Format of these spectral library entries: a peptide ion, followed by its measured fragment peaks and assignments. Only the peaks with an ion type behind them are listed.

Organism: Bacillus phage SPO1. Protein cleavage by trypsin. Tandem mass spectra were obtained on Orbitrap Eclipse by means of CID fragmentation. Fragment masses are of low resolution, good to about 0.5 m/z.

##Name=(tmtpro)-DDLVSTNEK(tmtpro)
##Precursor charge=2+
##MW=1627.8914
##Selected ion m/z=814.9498
peak_mz=420.1 | i=93 | assignment=b1
peak_mz=450.9 | i=18 | assignment=y1
peak_mz=535.0 | i=38 | assignment=b2
peak_mz=648.2 | i=11 | assignment=b3
peak_mz=719.1 | i=10 | assignment=a4
peak_mz=747.1 | i=21 | assignment=b4
peak_mz=805.8 | i=54 | assignment=prec-H2O++
peak_mz=882.1 | i=28 | assignment=y5
peak_mz=1094.4 | i=30 | assignment=y7
peak_mz=1178.1 | i=36 | assignment=b8
peak_mz=1209.4 | i=100 | assignment=y8
peak_mz=1210.5 | i=33 | assignment=y8 iso1
//
Chance of being right: 0.85

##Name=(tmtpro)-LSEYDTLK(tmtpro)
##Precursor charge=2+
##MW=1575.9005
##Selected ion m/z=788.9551
peak_mz=390.2 | i=11 | assignment=a1
peak_mz=418.2 | i=31 | assignment=b1
peak_mz=451.2 | i=47 | assignment=y1
peak_mz=452.2 | i=5 | assignment=y1 iso1
peak_mz=505.2 | i=8 | assignment=b2
peak_mz=564.2 | i=14 | assignment=y2
peak_mz=634.2 | i=29 | assignment=b3
peak_mz=665.2 | i=80 | assignment=y3
peak_mz=666.2 | i=14 | assignment=y3 iso1
peak_mz=779.9 | i=25 | assignment=prec-H2O++
peak_mz=797.3 | i=6 | assignment=b4
peak_mz=912.3 | i=100 | assignment=b5
peak_mz=943.3 | i=24 | assignment=y5
peak_mz=944.4 | i=5 | assignment=y5 iso1
peak_mz=1013.4 | i=18 | assignment=b6
peak_mz=1072.4 | i=10 | assignment=y6
peak_mz=1108.5 | i=13 | assignment=b7-H2O
peak_mz=1126.4 | i=24 | assignment=b7
peak_mz=1127.5 | i=7 | assignment=b7 iso1
peak_mz=1159.5 | i=58 | assignment=y7
//
Chance of being right: 0.99

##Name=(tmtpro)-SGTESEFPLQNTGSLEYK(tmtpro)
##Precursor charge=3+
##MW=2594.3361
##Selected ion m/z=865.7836
peak_mz=451.2 | i=65 | assignment=y1
peak_mz=614.1 | i=86 | assignment=y2
peak_mz=615.1 | i=38 | assignment=y2 iso1
peak_mz=743.2 | i=62 | assignment=y3
peak_mz=744.1 | i=26 | assignment=y3 iso1
peak_mz=747.8 | i=23 | assignment=b11++
peak_mz=777.5 | i=100 | assignment=y11++
peak_mz=798.6 | i=62 | assignment=b12++
peak_mz=817.6 | i=13 | assignment=b13-H2O++
peak_mz=827.0 | i=18 | assignment=b13++
peak_mz=851.0 | i=17 | assignment=y12++
peak_mz=856.4 | i=16 | assignment=y4
peak_mz=895.1 | i=25 | assignment=b6
peak_mz=896.0 | i=16 | assignment=b6 iso1
peak_mz=917.9 | i=44 | assignment=b15-H2O++
peak_mz=991.7 | i=89 | assignment=b16++
peak_mz=1000.2 | i=19 | assignment=y6
peak_mz=1042.1 | i=77 | assignment=b7
peak_mz=1073.1 | i=34 | assignment=b17++
peak_mz=1380.2 | i=14 | assignment=b10
//
Chance of being right: 0.99

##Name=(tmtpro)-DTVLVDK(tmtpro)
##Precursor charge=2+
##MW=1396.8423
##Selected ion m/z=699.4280
peak_mz=420.2 | i=100 | assignment=b1
peak_mz=451.1 | i=35 | assignment=y1
peak_mz=566.3 | i=14 | assignment=y2
peak_mz=620.2 | i=28 | assignment=b3
peak_mz=665.1 | i=9 | assignment=y3
peak_mz=690.1 | i=34 | assignment=prec-H2O++
peak_mz=733.3 | i=7 | assignment=b4
peak_mz=778.3 | i=17 | assignment=y4
peak_mz=832.1 | i=13 | assignment=b5
peak_mz=947.4 | i=31 | assignment=b6
peak_mz=978.2 | i=11 | assignment=y6
//
Chance of being right: 0.95

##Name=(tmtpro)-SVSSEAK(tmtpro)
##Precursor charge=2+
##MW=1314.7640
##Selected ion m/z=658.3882
peak_mz=392.2 | i=67 | assignment=b1
peak_mz=451.0 | i=64 | assignment=y1
peak_mz=473.0 | i=16 | assignment=b2-H2O
peak_mz=491.1 | i=66 | assignment=b2
peak_mz=522.2 | i=100 | assignment=y2
peak_mz=578.0 | i=41 | assignment=b3
peak_mz=649.1 | i=65 | assignment=prec-H2O++
peak_mz=651.1 | i=15 | assignment=y3
peak_mz=738.3 | i=15 | assignment=y4
peak_mz=794.0 | i=78 | assignment=b5
peak_mz=795.0 | i=15 | assignment=b5 iso1
peak_mz=825.1 | i=86 | assignment=y5
peak_mz=865.2 | i=73 | assignment=b6
peak_mz=866.2 | i=25 | assignment=b6 iso1
peak_mz=924.2 | i=62 | assignment=y6
//
Chance of being right: 0.99